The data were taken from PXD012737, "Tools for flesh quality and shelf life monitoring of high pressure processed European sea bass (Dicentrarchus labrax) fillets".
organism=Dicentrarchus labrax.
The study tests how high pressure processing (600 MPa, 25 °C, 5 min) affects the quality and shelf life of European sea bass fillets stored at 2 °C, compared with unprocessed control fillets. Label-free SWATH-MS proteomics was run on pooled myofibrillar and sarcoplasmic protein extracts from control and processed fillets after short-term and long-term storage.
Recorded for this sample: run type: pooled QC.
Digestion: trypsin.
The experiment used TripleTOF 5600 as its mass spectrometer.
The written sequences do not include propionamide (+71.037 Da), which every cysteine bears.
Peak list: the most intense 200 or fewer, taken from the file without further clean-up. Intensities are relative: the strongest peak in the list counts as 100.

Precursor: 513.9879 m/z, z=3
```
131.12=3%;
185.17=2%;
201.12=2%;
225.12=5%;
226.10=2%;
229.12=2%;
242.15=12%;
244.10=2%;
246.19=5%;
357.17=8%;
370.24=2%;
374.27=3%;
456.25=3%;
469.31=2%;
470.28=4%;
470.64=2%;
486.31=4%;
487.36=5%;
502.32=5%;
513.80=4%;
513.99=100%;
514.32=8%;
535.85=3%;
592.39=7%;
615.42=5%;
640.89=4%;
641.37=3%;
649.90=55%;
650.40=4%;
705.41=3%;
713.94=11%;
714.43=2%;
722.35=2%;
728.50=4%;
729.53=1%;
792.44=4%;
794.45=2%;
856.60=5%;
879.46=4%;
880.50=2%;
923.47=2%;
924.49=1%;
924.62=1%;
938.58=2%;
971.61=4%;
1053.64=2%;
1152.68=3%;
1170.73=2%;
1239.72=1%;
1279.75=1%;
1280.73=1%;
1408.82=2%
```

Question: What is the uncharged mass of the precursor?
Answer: Multiplying (m/z − 1.00728) by 3 gives a neutral mass of 1538.942 Da.

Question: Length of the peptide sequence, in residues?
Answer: 13 residues in total.

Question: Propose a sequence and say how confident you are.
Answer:
1. LQDLVDKLQLKVK	0.99

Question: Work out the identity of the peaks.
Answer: 225.12 b2-NH3+, 229.12 internal DL, 242.15 b2+, 357.17 b3+, 374.27 y3+, 486.31 y8++, 487.36 y4+, 513.99 prec+++, 514.32 prec+++ M+1, 535.85 y9++, 592.39 y10++, 615.42 y5+, 640.89 y11-H2O++, 649.90 y11++, 705.41 y12-NH3++, 713.94 y12++, 728.50 y6+, 794.45 b7-H2O+, 856.60 y7+, 971.61 y8+

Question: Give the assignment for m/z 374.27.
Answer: Peak m/z 374.27 -> y3+: the last 3 residues (KVK), charge 1+.